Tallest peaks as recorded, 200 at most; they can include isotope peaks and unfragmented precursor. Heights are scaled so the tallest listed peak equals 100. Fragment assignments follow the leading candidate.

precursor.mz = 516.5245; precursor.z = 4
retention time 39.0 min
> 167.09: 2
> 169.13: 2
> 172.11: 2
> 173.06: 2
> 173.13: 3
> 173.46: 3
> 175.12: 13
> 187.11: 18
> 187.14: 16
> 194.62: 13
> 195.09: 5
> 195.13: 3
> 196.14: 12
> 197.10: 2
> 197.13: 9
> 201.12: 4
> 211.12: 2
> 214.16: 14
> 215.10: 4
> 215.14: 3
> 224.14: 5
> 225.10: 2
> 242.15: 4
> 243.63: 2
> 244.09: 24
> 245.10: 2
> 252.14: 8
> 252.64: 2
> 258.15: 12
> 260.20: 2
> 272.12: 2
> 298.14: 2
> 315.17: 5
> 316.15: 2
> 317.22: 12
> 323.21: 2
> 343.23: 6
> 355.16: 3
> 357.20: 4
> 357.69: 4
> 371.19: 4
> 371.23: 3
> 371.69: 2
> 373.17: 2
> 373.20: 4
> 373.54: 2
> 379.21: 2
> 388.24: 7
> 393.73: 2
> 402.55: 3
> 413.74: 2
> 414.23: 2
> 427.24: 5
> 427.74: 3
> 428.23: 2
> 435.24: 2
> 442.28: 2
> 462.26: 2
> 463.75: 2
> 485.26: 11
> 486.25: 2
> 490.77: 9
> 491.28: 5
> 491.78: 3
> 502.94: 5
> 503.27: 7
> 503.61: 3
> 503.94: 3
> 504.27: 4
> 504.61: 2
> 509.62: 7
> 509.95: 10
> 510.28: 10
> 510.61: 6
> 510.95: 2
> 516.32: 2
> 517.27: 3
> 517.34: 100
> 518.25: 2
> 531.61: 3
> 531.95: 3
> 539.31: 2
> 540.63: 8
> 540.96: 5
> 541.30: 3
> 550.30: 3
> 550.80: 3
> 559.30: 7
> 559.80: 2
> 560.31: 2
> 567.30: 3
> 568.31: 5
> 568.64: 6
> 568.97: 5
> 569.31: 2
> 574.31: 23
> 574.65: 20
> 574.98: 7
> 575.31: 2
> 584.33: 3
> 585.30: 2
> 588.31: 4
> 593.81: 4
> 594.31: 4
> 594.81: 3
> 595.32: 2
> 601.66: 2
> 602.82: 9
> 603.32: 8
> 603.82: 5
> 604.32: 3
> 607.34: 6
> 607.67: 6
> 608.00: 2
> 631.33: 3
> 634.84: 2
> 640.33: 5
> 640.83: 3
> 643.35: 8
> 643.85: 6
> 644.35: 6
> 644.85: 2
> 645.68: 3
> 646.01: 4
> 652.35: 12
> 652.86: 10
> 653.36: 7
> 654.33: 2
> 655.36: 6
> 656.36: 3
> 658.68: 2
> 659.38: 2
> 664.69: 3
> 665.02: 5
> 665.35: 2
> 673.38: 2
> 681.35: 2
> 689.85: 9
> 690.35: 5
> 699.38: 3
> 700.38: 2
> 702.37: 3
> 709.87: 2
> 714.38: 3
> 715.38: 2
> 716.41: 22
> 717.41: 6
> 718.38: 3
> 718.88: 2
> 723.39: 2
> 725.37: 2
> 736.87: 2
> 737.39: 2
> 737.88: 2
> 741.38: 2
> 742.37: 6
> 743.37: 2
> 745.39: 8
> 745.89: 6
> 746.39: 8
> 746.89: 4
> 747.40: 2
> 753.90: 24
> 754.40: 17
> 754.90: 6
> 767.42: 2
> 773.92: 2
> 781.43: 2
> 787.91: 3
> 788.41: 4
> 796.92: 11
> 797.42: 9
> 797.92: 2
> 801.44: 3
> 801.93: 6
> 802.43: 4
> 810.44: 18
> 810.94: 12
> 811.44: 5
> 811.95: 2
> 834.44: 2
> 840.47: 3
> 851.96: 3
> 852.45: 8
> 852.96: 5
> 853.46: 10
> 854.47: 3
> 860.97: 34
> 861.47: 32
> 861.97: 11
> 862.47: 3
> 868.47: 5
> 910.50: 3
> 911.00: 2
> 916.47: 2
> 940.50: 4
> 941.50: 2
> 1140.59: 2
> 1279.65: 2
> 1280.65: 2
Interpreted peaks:
y5	659.38
y6	716.41
y7	853.46
y7(2+)	427.24
y8	940.50
y11	1279.65
y11(2+)	640.33
y12(2+)	718.38
y13(2+)	753.90
y13(3+)	502.94
y14(2+)	810.44
y14(3+)	540.63
y15(2+)	860.97
y15(3+)	574.31
y16(2+)	910.50
y16(3+)	607.34
y17(3+)	645.68
y18(3+)	664.69
b3	244.09
y2-18	258.15
y3-17	373.17
y6-17	699.38
y11-18(2+)	631.33
y12-17(2+)	709.87
y13-17(2+)	745.39
y14-18(2+)	801.44
y14-17(2+)	801.93
y15-18(2+)	851.96
y15-17(2+)	852.45
internal-GDV	272.12
internal-DVT-18	298.14
internal-DVT	316.15
internal-TIAR	442.28
b3 iso1	245.10
y7(2+) iso1	427.74
y13(3+) iso1	503.27
y14(3+) iso1	540.96
y14(3+) iso2	541.30
y15(3+) iso1	574.65
y15(3+) iso2	574.98
y15(3+) iso3	575.31
y16(3+) iso1	607.67
y16(3+) iso2	608.00
y11(2+) iso1	640.83
y17(3+) iso1	646.01
y18(3+) iso1	665.02
y18(3+) iso2	665.35
y6-17 iso1	700.38
y6 iso1	717.41
y12(2+) iso1	718.88
y13-17(2+) iso1	745.89
y13-17(2+) iso2	746.39
y13-17(2+) iso3	746.89
y13(2+) iso1	754.40
y13(2+) iso2	754.90
y14-17(2+) iso1	802.43
y14(2+) iso1	810.94
y14(2+) iso2	811.44
y14(2+) iso3	811.95
y15-17(2+) iso1	852.96
y7 iso1	854.47
y15(2+) iso1	861.47
y15(2+) iso2	861.97
y15(2+) iso3	862.47
y16(2+) iso1	911.00
y8 iso1	941.50
y11 iso1	1280.65
Proposed sequence: AGDVTIARPNQSHGLRNEK
Posterior probability: 99%
Runners-up: none
Chemical formula: C85H143N31O29; Matched intensity: 41%; Backbone bonds with an ion: 12 of 18; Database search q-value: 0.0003; Protein match: Cupin domain protein (pmi, D5RFS1); Protein positions: 117-135; Species: Fusobacterium nucleatum; Measured neutral mass: 2062.069 Da

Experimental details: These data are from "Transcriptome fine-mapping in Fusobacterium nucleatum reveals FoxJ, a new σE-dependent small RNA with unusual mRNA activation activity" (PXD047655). Species of origin: Fusobacterium nucleatum subsp. nucleatum ATCC 23726. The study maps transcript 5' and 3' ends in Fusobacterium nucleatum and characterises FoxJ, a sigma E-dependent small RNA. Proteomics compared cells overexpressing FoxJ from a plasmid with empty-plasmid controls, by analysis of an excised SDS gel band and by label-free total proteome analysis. Sample details: strain: ATCC 23726; material: cells; genome: NZ_CP028109.1. Enzyme: trypsin. The mass spectrometer used was Orbitrap Fusion, with HCD as the fragmentation method.